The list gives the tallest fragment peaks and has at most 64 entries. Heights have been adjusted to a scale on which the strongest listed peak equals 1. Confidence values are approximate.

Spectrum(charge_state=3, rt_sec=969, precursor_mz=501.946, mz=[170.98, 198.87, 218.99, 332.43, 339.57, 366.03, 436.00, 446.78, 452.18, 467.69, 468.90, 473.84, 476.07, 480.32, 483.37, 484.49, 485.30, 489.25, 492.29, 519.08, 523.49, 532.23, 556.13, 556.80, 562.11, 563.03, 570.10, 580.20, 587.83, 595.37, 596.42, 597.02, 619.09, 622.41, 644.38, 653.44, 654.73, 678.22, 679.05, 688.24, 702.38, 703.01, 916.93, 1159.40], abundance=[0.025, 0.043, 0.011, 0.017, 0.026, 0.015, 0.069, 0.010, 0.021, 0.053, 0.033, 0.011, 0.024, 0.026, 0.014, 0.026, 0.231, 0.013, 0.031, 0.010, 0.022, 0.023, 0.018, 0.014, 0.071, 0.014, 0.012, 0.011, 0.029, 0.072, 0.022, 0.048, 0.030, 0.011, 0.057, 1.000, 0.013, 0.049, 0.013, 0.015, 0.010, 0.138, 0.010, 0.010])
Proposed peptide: VVLEEKKPMMTAK [0.99]
Calculated monoisotopic mass: 1502.8201 Da; Share of listed intensity explained: 61%; Backbone bonds with an ion: 6 of 12; From protein: Aldehyde-alcohol dehydrogenase (C8U37_1337, A0A2T5I843); Protein's organism: Trichococcus patagoniensis; Measured neutral mass: 1502.816 Da; Stretches of unproven order: P8-K13
Peak assignments:
339.57: y_6^2
436.00: y_11^3
467.69: y_8^2
523.49: y_9-H2O^2
532.23: y_9^2
587.83: y_10-H2O^2
597.02: y_10^2
653.44: y_11^2
678.22: y_6
679.05: y_6 iso1
703.01: y_12^2

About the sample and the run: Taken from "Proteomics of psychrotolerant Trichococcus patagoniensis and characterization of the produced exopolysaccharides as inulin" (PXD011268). Derived from Trichococcus patagoniensis. The sample: strain: DSM 18806T; material: cells; treatment: growth at 30 °C; extract: French press lysate, in-gel tryptic digest; fraction: gel slice a. Digestion was done with trypsin. How were the spectra acquired? On LTQ Orbitrap, using CID. Fragment tolerance: 0.5 m/z.